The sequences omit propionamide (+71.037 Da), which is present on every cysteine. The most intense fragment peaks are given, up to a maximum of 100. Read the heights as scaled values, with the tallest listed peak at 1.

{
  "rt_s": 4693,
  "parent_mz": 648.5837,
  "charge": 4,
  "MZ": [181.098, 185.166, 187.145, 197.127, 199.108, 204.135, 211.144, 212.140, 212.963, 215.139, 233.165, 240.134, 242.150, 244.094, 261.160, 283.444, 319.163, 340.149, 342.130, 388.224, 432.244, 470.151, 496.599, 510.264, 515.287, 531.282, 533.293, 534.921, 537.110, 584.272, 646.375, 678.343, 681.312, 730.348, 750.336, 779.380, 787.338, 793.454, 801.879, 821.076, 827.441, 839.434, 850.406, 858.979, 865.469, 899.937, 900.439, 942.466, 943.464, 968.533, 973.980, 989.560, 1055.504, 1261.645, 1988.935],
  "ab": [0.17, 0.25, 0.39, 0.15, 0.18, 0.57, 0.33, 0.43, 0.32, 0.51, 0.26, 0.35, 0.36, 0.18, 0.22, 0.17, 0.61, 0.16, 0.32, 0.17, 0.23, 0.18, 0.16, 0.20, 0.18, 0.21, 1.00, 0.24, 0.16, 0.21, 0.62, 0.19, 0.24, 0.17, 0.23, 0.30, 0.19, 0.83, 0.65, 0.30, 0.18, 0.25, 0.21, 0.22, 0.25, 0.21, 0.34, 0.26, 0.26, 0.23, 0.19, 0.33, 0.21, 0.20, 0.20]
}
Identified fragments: 187.145 [int. LT-CO]; 197.127 [int. PV]; 204.135 [y2]; 211.144 [int. PL]; 215.139 [int. LT]; 233.165 [int. FL-CO]; 242.150 [b2]; 244.094 [int. QD]; 261.160 [int. FL]; 319.163 [y3]; 340.149 [b3-NH3]; 342.130 [int. PED]; 388.224 [y7-H2O++]; 432.244 [y4]; 515.287 [y5-H2O]; 533.293 [y5]; 534.921 [b13+++]; 646.375 [y6]; 793.454 [y7]; 801.879 [b13++]; 839.434 [y15++]; 850.406 [b14++]; 899.937 [b15++]; 900.439 [b15++ 13C]; 989.560 [y9]; 1261.645 [b10]
Assignment: LQDQDWKPLHPEDPVFLTLDGK
Certainty: high
PTMs: none
Theoretical neutral mass: 2590.3068 Da
Error: -0.4 ppm
Intensity explained: 59%
Backbone bonds with an ion: 11 of 21
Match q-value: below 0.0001
Protein's organism: Bos taurus
Observed mass: 2590.306 Da
Order taken from the database: L1-Q2, D3-K7, P8-H10, P11-D13, G21-K22

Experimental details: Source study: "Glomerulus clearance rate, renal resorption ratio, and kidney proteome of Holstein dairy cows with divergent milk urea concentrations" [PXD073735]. Origin (species): Bos taurus. Experimental condition: strain: German Holstein; material: kidney cortex and medulla; medium: total mixed ration, 15% crude protein. The proteins had been digested by trypsin. Mass spectrometer: Q Exactive HF.